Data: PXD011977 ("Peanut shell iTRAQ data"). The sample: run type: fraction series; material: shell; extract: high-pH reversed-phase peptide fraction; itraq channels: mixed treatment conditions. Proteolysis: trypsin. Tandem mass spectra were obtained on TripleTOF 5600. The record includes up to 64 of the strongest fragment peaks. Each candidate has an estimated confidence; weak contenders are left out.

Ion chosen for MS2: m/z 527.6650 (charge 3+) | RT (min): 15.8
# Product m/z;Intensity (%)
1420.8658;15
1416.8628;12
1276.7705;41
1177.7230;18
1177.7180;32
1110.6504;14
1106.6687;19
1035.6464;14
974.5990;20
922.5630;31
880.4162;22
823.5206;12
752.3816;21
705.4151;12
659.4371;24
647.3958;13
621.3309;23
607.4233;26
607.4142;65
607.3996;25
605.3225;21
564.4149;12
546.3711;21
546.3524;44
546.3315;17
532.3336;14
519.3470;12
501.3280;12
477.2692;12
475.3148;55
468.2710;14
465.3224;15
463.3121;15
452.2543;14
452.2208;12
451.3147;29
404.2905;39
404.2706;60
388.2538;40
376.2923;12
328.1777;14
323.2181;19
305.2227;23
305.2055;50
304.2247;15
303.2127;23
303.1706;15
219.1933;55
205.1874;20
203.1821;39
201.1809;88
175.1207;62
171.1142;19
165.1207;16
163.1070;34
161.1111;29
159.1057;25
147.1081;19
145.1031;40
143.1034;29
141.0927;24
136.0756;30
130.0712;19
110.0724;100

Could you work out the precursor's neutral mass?
1579.973 Da, found by subtracting 1.00728 from the m/z and multiplying the difference by 3.

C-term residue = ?
Arginine, R.

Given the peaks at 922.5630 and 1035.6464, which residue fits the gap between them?
The gap equals 113.0834 and corresponds to leucine or isoleucine (L/I), which has a residue mass of 113.0841.

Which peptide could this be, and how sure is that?
(+304.21)-VAAIVTDK(+304.21)R
Estimated confidence: firm
Also possible: none close

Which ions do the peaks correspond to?
175.1207 y1
376.2923 a1
475.3148 b2
546.3524 b3
607.4233 y2
659.4371 b4
705.4151 y3-NH3
922.5630 y5
974.5990 b7
1035.6464 y6
1106.6687 y7
1177.7230 y8

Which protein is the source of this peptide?
Aldose 1-epimerase (Ahy_B10g105459, A0A444X861), residues 280 to 288 (not unique: other genes encoding it, 2).